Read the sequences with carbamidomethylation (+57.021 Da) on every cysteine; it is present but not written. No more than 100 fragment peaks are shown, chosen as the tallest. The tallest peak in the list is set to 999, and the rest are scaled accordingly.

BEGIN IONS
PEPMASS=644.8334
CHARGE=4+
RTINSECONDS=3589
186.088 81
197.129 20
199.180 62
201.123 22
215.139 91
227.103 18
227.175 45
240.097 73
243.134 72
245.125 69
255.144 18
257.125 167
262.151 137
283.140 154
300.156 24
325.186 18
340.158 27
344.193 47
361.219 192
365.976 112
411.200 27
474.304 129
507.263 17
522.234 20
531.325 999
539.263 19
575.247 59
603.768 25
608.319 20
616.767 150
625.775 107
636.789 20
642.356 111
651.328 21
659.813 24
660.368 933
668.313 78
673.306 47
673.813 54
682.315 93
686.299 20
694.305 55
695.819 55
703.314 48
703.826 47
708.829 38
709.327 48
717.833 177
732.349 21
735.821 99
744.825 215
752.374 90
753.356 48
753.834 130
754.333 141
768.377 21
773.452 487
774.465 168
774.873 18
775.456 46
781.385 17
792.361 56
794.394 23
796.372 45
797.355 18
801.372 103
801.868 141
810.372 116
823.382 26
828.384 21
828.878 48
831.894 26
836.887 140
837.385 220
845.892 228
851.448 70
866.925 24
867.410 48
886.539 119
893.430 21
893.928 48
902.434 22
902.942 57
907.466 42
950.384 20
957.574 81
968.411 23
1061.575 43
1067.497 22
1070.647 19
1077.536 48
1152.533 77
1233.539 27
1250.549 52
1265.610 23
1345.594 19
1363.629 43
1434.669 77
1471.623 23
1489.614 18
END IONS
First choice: QGAPGQGGGGGLSHEDTLALLEGLVSR
P(correct): 99%
Modified residues: none
Formula: C108H178N34O39
Theoretical neutral mass: 2575.2990 Da
Precursor mass error: +2.1 ppm
Protein: SUN domain-containing protein 2 (SUN2, Q9UH99)
Protein positions: 312-338
Peak identities: y_2 +SR 262.151; y_3 +V 361.219; y_4 +L 474.304; y_5 +G 531.325; y_6 +E 660.368; y_7 +L 773.452; y_8 +L 886.539; y_9 +A 957.574; y_10 +L 1070.647; b_2 +QG 186.088; b_3 +A 257.125; b_5 +PG 411.200; b_16^2 703.314; b_17^2 +T 753.834; b_18^2 +L 810.372; b_19^2 +A 845.892; b_20^2 +L 902.434; y_2-NH3 245.125; y_3-NH3 344.193; y_6-H2O 642.356; b_3-NH3 240.097; b_6-NH3 522.234; b_15-H2O^2 636.789; b_16-H2O^2 694.305; b_17-H2O^2 744.825; b_18-H2O^2 801.372; b_18-NH3^2 801.868; b_19-H2O^2 836.887; b_19-NH3^2 837.385; b_20-H2O^2 893.430; b_20-NH3^2 893.928; int. TL-H2O 197.129; int. LL-CO 199.180; int. LS 201.123; int. TL 215.139; int. LL 227.175; int. LE 243.134; int. PGQ 283.140; int. LEG 300.156; b_17^2 iso1 754.333

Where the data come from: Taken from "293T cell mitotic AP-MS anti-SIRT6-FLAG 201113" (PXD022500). Material from Homo sapiens was analysed. Sample conditions: strain: HEK293T; material: cells; treatment: paclitaxel (mitotic arrest); time: mitosis; medium: DMEM with 10% fetal bovine serum; extract: anti-FLAG immunoprecipitation, in-gel digest. The peptides come from proteins digested with trypsin. The fragmentation method was HCD, and the measurements were made on Q Exactive HF.